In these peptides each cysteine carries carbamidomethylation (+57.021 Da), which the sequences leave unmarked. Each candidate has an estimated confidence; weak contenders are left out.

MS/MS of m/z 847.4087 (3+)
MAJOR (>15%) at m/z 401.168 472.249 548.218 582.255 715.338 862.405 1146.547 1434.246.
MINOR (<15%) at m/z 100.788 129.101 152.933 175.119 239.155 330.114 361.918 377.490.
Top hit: (pyro)-QAM(ox)AFLYDKDLVGNLFENAPER (prob. 90%)
Mods: cyclisation to pyroglutamate on the N-terminus and oxidation on M3 | Calculated monoisotopic mass: 2539.2053 Da | Explained intensity: 55% | Bonds covered: 7 of 21 | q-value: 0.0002 | Protein match: Large ribosomal subunit protein bL17c (CHLRE_02g108850v5, A8I3M4) | Position in protein: 121-142 | Protein's organism: Chlamydomonas reinhardtii | Stretches of unproven order: Q1-M3, A4-F5, L6-V12, G13-L15, E17-N18, A19-E21
Marked peaks:
175.119 y1
472.249 y4
715.338 y6
862.405 y7
1146.547 y10
330.114 b3
548.218 b5

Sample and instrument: Sampled organism(s): Chlamydomonas reinhardtii. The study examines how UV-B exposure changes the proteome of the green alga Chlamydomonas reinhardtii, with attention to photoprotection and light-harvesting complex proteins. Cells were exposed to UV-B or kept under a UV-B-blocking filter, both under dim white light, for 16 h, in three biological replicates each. Experimental condition: material: cells, membrane-enriched pellet; treatment: UV-B; time: 16 h; medium: High Salt Medium. Protein cleavage by trypsin. Acquisition was done on Q Exactive HF.